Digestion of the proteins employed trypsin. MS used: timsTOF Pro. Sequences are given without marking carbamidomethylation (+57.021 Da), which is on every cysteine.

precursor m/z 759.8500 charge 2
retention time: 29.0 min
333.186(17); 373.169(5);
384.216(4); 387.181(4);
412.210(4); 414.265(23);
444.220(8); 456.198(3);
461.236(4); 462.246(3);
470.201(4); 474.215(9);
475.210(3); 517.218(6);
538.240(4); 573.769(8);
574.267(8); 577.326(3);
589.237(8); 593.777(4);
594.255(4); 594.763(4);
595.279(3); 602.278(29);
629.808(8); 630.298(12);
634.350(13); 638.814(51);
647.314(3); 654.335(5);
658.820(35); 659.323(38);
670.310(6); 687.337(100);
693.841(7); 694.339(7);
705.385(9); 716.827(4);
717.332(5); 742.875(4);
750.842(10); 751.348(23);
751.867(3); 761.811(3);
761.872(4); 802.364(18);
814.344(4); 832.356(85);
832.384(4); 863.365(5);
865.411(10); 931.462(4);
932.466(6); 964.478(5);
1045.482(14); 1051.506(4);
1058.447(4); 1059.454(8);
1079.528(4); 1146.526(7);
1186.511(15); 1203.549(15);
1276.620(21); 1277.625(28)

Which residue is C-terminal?
Lysine, i.e. K.

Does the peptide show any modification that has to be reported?
Nope.

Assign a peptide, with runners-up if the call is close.
SDIGTDKDPEQWK - firm

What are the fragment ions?
333.186 -> y2+; 373.169 -> b4+; 387.181 -> internal DIGT; 444.220 -> y3-NH3+; 456.198 -> b5-H2O+; 474.215 -> b5+; 573.769 -> y9++; 574.267 -> y9++ isotope; 589.237 -> b6+; 602.278 -> y10++; 658.820 -> y11++; 659.323 -> y11++ isotope; 670.310 -> y5-NH3+; 687.337 -> y5+; 717.332 -> b7+; 750.842 -> parent-H2O++; 802.364 -> y6+; 814.344 -> b8-H2O+; 832.356 -> b8+; 1045.482 -> y8+; 1058.447 -> b10+; 1146.526 -> y9+; 1186.511 -> b11+; 1203.549 -> y10+

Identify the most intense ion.
m/z 687.337, ion y5+, the last 5 residues (PEQWK), charge 1+.

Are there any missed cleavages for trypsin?
1 skipped, after K7.

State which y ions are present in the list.
y2, y5, y6, y8, y9, y10 and y11.